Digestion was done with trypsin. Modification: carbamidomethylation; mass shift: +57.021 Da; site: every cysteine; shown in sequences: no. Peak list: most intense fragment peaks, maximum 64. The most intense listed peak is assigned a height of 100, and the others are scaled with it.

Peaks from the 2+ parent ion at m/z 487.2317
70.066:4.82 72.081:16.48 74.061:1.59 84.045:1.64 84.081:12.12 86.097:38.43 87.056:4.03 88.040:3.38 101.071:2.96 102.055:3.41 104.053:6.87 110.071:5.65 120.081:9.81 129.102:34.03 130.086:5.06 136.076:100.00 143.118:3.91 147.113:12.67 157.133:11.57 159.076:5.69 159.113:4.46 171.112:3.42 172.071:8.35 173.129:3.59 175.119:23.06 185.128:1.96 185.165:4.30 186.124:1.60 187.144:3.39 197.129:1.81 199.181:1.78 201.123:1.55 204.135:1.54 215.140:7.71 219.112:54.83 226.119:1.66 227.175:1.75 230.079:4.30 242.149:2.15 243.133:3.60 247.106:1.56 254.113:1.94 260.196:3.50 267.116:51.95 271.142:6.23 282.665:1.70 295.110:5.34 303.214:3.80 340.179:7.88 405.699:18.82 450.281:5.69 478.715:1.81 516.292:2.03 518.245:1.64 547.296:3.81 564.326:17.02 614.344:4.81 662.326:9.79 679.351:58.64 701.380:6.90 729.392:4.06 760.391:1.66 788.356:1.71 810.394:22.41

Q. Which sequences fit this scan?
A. YMDNFKR, 0.99

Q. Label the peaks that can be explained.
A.
m/z 84.081: imm(K-NH3)
m/z 87.056: imm(N)
m/z 88.040: imm(D)
m/z 104.053: imm(M)
m/z 120.081: imm(F)
m/z 136.076: imm(Y)
m/z 175.119: y1
m/z 267.116: a2
m/z 282.665: y4++
m/z 295.110: b2
m/z 303.214: y2
m/z 340.179: y5++
m/z 405.699: y6++
m/z 450.281: y3
m/z 478.715: p-NH3++
m/z 547.296: y4-NH3
m/z 564.326: y4
m/z 662.326: y5-NH3
m/z 679.351: y5
m/z 810.394: y6

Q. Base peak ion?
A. The ion observed at m/z 136.076 is imm(Y). It represents the immonium ion of tyrosine.

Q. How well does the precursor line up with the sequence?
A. Theoretical m/z = 487.2316, thus error = +0.1 ppm.